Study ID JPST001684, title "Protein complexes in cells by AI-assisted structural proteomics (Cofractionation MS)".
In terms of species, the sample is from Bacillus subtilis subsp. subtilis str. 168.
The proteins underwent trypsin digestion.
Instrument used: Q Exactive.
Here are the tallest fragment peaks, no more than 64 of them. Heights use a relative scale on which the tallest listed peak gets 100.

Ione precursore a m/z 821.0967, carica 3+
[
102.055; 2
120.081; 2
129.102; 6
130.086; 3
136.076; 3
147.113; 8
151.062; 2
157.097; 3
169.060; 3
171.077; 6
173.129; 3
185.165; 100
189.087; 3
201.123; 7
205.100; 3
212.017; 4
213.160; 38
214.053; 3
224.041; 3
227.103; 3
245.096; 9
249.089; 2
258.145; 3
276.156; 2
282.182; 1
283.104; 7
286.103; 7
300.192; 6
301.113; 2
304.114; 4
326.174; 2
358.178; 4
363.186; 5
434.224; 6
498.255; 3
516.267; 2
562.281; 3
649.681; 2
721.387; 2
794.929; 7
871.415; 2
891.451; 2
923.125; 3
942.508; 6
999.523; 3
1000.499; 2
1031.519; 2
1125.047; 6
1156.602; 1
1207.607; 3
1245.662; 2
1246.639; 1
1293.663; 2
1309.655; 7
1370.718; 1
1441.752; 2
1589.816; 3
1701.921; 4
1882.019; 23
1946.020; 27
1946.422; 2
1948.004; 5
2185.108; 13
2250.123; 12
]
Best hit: VISTDPM(ox)IFATIRPNNIQASEK (0.99)
Modifications: oxidation on M7; Molecular formula: C107H177N29O35S; Monoisotopic mass: 2460.2683 Da; Error: +0.0 ppm; Cleavages seen: 14 of 21; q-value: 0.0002; Source protein: Electron transfer flavoprotein subunit alpha (etfA, P94551); Residues: 144-165; Taxon: Bacillus subtilis; Observed mass: 2460.268 Da; Residues whose order the peaks leave open: V1-I2, T4-D5, P6-M7, T11-I12, P14-I17
Ions assigned: 102.055 = imm. E; 120.081 = imm. F; 129.102 = y1-18; 130.086 = y1-17; 147.113 = y1; 171.077 = internal ST-18; 173.129 = internal IS-28; 185.165 = a2; 189.087 = internal ST; 201.123 = internal IS; 213.160 = b2; 245.096 = internal PM(ox); 258.145 = y2-18; 276.156 = y2; 282.182 = b3-18; 286.103 = internal STD-18; 300.192 = b3; 304.114 = internal STD; 358.178 = internal PM(ox)I; 363.186 = y3; 434.224 = y4; 498.255 = b5-18; 516.267 = b5; 562.281 = y5; 721.387 = y13^2+; 794.929 = y14^2+; 1000.499 = y9; 1125.047 = y20^2+; 1156.602 = y10; 1370.718 = y12; 1441.752 = y13; 1701.921 = y15; 1882.019 = b17-18; 1946.020 = y17; 2185.108 = y20-64